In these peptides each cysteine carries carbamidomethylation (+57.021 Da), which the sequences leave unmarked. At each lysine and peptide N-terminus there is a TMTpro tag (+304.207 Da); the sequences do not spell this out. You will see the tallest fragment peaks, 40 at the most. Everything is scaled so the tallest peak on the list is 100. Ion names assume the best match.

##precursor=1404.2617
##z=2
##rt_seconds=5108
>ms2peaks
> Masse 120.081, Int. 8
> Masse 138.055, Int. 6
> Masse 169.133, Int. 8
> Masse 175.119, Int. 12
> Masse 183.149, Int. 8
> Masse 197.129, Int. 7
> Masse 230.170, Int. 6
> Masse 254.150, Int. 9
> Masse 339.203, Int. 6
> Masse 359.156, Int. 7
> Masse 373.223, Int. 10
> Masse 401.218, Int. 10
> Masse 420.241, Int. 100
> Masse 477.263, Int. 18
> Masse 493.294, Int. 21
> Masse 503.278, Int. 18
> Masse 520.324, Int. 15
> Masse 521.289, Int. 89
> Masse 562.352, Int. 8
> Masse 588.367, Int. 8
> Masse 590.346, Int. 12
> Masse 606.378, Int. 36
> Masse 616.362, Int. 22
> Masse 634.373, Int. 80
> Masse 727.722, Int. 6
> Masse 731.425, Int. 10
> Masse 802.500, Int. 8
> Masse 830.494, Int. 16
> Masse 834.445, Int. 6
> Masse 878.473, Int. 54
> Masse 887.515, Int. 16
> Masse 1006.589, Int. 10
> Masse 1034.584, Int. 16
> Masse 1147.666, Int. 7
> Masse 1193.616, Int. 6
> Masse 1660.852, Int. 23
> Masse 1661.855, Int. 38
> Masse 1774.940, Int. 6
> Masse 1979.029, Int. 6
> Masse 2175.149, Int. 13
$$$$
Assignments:
175.119  y1
520.324  y4
878.473  y7
1193.616  y10
1660.852  y14
420.241  b1
521.289  b2
634.373  b3
731.425  b4
830.494  b5
887.515  b6
1034.584  b7
1147.666  b8
503.278  b2-18
616.362  b3-18
493.294  a2
606.378  a3
802.500  a5
1006.589  a7
169.133  internal PV-28
197.129  internal PV
254.150  internal PVG
339.203  internal PIQ
359.156  internal QET
401.218  internal PVGF
120.081  immonium F
1661.855  y14 13C
Possible peptides:
#1 DTLPVGFIPIQETVDTQEVVFR (near certain)
Formula: C122[13C]7H204N28[15N]2O39
Monoisotopic mass: 2806.5078 Da
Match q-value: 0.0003
Source protein: Multivesicular body subunit 12B (Mvb12b, A0ABK0L6V2)
Location: 123-144

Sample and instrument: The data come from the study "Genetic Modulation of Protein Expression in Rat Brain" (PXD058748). Sampled organism(s): Rattus norvegicus. Sample conditions: material: whole brain. Proteins were subjected to digestion with trypsin. Run on Orbitrap Fusion, fragmented with HCD.